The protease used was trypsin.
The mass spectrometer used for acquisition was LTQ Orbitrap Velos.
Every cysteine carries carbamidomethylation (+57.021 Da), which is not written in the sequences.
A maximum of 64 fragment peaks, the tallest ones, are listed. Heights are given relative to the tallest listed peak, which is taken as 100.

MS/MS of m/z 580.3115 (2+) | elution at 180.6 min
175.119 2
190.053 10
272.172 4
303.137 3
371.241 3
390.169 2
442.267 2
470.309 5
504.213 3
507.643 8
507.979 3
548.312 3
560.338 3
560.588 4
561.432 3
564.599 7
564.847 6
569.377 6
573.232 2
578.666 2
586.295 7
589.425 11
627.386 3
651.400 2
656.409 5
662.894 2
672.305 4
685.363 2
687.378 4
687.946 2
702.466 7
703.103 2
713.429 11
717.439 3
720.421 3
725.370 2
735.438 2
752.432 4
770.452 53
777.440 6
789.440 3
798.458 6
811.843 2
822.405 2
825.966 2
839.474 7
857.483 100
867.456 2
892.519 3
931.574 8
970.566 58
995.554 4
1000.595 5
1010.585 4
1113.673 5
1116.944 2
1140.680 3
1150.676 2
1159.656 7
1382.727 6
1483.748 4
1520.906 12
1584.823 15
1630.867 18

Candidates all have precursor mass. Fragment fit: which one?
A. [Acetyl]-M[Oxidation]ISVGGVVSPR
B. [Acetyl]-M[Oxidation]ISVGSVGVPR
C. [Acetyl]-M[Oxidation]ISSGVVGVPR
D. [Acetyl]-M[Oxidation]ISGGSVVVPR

Answer: D ([Acetyl]-M[Oxidation]ISGGSVVVPR).

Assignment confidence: almost certain, 99%
Matched peaks: y1 +R (175.119) | y2 +P (272.172) | y3 +V (371.241) | y4 +V (470.309) | y5 +V (569.377) | y6 +S (656.409) | y7 +G (713.429) | y8 +G (770.452) | y9 +S (857.483) | y10 +I (970.566) | b1 +[Acetyl]-M[Oxidation] (190.053) | b2 +I (303.137) | b3 +S (390.169) | b5 +GG (504.213) | y9-H2O (839.474) | b6-H2O (573.232) | b7-H2O (672.305) | p-CH4SO++ (548.312)